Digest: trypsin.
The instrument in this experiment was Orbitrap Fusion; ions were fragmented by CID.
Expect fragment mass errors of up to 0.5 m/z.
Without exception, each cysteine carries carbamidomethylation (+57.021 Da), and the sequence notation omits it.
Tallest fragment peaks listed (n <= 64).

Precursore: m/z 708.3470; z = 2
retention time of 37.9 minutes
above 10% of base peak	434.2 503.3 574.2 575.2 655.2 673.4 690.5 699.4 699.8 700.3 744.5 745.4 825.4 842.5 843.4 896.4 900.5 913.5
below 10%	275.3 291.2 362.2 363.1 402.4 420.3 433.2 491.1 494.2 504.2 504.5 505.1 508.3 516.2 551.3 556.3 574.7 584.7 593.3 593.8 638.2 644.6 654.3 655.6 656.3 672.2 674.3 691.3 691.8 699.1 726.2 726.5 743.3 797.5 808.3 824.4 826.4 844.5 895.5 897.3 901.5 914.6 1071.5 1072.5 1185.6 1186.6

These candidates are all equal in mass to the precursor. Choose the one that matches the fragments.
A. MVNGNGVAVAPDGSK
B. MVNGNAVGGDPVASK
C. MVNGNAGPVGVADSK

A. The matched b and y ions number 15 for A, 8 for B and 9 for C.

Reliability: 99%
Fragment ions:
y3 291.2
y5 503.3
y5 13C 504.2
b5 516.2
y6 574.2
y13^2 593.3
b7-18 654.3
b7-17 655.2
b7 672.2
y7 673.4
y7 13C 674.3
precursor-18^2 699.8
b8 743.3
y8 744.5
y8 13C 745.4
b9-18 824.4
b9-17 825.4
b9-17 13C 826.4
b9 842.5
y9 843.4
y9 13C 844.5
b10-18 895.5
b10-17 896.4
b10-17 13C 897.3
y10 900.5
y10 13C 901.5
b10 913.5
b10 13C 914.6
y12 1071.5
y12 13C 1072.5
y13 1185.6